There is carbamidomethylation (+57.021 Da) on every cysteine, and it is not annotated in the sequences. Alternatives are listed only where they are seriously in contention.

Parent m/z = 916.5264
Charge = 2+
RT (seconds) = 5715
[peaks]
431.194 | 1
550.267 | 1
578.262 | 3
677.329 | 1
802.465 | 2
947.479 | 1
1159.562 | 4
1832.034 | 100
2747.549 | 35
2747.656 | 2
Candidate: IDRPFLVFILENVTR, 60%
Ions assigned: 1832.034 (p); 802.465 (y13++)

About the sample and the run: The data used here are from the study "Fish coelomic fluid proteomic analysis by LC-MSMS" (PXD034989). Protease for the digest: trypsin. Instrument for these spectra: timsTOF Pro.